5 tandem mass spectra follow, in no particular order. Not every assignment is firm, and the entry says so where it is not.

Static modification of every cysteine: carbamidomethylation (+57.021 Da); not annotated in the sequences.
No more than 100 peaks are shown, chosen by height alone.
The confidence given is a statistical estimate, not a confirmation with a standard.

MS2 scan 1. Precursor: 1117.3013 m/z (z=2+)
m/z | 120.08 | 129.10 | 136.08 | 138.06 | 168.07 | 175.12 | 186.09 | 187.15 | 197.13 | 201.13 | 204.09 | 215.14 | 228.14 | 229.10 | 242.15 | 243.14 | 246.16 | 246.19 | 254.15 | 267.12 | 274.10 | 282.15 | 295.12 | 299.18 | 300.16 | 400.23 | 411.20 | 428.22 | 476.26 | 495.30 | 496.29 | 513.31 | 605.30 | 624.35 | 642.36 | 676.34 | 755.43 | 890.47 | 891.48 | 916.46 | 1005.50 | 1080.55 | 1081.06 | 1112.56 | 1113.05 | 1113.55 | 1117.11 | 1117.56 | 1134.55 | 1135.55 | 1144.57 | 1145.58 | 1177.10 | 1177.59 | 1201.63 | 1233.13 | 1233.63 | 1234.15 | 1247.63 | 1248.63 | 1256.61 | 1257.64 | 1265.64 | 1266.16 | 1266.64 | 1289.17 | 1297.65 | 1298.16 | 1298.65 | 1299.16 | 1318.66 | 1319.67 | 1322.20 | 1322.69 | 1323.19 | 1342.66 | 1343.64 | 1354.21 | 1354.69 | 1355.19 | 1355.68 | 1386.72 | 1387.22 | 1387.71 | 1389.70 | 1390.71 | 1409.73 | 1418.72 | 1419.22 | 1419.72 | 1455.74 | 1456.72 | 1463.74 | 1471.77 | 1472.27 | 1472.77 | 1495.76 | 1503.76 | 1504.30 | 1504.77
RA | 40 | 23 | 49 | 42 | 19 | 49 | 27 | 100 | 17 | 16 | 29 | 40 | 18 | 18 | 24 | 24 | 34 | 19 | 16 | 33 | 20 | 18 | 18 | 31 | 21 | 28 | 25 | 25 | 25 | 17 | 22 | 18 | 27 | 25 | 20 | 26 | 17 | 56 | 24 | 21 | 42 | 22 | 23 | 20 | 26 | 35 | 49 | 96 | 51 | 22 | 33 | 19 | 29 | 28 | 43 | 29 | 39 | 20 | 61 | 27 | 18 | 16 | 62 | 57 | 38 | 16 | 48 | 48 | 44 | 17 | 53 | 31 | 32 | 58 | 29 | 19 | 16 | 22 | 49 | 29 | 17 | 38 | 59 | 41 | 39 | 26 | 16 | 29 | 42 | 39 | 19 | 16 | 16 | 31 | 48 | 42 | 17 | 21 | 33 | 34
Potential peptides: no peptide assigned

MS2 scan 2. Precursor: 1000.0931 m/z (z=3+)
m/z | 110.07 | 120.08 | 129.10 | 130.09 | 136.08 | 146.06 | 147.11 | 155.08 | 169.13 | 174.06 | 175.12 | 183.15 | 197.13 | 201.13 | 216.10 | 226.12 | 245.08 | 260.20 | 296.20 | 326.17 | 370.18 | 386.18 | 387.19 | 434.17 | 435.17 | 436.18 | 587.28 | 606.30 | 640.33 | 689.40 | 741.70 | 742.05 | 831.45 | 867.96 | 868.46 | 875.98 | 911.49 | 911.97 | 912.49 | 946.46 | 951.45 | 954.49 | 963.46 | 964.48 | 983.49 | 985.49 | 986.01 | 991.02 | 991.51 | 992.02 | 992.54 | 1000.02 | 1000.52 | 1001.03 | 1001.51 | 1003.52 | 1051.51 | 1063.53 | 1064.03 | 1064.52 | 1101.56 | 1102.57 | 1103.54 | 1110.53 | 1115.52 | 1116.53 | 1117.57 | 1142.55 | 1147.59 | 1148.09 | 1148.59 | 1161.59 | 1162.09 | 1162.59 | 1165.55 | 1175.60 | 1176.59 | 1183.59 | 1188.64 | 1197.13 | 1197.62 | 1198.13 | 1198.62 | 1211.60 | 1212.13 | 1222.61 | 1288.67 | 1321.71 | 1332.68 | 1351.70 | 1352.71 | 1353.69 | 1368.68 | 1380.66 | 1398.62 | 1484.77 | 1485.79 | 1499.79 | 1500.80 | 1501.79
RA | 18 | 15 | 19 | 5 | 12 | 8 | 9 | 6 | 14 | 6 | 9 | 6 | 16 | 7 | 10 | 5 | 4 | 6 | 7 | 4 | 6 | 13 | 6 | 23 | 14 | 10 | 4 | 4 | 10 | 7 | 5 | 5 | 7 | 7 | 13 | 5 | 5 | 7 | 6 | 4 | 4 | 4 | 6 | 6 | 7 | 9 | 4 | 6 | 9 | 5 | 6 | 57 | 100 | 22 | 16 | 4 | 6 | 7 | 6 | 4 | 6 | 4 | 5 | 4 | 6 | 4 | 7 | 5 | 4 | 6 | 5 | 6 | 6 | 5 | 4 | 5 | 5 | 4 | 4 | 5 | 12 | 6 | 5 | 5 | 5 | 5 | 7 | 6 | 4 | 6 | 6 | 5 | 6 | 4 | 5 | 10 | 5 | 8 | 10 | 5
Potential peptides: not identified

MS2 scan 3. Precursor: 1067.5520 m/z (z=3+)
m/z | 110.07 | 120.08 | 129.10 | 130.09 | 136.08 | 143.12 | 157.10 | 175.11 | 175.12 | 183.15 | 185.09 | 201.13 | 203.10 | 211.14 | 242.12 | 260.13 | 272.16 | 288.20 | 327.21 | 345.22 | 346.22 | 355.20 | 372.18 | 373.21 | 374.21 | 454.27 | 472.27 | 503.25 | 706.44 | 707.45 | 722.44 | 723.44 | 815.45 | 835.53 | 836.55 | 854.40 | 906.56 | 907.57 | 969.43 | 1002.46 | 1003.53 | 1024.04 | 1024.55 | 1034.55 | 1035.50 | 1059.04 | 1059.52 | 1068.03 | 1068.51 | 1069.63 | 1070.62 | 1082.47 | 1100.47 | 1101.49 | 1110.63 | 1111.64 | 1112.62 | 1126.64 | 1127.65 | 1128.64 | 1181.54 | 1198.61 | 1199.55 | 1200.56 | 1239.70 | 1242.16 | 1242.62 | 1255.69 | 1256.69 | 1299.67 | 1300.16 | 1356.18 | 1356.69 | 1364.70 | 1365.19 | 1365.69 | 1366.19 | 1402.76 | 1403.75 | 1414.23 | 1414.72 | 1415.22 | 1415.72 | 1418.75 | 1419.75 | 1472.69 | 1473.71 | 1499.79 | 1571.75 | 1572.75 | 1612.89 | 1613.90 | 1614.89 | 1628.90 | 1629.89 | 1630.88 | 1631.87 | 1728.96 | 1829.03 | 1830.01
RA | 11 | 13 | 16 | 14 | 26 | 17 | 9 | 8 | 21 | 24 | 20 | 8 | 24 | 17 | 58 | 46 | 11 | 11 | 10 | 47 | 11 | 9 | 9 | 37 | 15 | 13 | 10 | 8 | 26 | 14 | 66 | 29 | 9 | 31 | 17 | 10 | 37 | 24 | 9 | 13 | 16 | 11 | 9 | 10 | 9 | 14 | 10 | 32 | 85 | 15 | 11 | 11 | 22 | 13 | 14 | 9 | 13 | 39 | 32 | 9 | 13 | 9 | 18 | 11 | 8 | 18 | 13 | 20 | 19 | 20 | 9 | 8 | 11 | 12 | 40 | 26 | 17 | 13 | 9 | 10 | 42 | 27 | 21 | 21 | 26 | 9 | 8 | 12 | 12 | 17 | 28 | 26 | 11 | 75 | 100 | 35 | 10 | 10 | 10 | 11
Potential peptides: none found

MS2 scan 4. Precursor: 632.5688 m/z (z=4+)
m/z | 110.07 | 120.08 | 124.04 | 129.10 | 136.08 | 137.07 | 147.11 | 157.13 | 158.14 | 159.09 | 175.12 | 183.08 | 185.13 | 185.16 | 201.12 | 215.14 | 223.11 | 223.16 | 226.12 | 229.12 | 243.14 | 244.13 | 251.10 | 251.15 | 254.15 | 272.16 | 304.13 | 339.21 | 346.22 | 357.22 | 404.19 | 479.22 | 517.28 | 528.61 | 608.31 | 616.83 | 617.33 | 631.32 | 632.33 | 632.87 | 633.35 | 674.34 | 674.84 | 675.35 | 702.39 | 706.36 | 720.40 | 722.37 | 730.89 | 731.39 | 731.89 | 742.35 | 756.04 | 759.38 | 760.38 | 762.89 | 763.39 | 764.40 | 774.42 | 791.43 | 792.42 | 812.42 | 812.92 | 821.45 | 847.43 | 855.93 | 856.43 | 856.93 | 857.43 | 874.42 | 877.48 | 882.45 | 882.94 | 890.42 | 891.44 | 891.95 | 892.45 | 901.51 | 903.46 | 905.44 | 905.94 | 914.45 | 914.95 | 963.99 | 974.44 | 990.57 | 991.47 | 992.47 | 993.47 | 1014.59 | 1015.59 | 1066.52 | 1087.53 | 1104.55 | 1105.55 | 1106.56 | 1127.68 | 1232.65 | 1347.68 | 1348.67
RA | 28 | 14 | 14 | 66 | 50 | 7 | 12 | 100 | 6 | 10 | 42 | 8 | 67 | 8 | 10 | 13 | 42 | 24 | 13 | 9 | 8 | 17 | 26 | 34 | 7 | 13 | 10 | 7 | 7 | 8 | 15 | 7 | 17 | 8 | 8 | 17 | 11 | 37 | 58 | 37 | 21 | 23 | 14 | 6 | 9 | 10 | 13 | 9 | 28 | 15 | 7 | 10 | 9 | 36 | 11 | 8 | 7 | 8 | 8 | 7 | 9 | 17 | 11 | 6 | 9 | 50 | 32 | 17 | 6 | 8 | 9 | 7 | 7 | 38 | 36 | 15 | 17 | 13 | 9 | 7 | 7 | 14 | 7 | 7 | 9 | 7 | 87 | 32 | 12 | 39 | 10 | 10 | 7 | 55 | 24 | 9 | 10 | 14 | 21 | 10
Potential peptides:
* IEQQYQNVLTLWHESHINM[Oxidation]K (confidence 90%)
Modifications: oxidation on M19; Monoisotopic mass: 2526.2325 Da; Species: Homo sapiens; Order taken from the database: I1-E2, Q3-N7, T10-H13, E14-M19
Marked peaks: y1 +K 147.11 | y7 874.42 | y11^2 706.36 | y12^2 +L 762.89 | y13^2 +V 812.42 | b2 +IE 243.14 | y1-H2O 129.10 | y12-CH4SO^2 730.89 | b14-H2O^2 882.94 | a2 215.14 | H immonium 110.07 | Y immonium 136.08 | W immonium 159.09 | y12-CH4SO^2 13C 731.39 | y12-CH4SO^2 13C2 731.89 | y12^2 13C 763.39 | y13^2 13C 812.92

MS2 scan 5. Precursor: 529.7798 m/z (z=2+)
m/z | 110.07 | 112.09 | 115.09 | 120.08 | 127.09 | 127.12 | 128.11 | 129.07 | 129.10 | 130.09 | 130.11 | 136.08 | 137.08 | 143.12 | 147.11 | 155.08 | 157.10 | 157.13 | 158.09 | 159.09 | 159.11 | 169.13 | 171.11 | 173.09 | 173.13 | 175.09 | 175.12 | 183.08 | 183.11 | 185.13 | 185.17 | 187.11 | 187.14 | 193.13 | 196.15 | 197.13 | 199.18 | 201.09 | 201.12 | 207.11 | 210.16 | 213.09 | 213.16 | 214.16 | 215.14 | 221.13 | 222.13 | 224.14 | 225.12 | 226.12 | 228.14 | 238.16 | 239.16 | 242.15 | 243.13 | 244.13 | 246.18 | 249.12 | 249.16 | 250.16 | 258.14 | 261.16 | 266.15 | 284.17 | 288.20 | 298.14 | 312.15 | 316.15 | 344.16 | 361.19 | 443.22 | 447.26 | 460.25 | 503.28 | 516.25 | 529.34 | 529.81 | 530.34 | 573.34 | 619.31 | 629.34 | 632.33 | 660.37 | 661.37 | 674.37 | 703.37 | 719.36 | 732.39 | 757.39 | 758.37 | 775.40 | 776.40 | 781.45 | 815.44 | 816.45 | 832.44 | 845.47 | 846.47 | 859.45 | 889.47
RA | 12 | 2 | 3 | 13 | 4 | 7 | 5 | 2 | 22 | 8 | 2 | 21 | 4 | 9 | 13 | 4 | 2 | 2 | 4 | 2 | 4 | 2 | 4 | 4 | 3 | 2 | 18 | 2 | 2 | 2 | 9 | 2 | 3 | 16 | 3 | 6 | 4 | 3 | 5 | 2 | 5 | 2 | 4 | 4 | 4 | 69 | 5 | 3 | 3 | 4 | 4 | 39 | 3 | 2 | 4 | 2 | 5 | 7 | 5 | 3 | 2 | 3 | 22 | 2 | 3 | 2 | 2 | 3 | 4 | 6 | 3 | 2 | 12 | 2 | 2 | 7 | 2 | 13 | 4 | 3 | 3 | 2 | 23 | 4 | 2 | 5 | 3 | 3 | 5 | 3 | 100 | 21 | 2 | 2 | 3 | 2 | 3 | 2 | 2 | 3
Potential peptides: unidentified

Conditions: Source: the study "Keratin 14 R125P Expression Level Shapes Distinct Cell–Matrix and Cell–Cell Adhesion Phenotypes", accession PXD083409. The origin of the sample is Homo sapiens. Protein digestion was performed with trypsin. Instrument = Q Exactive HF.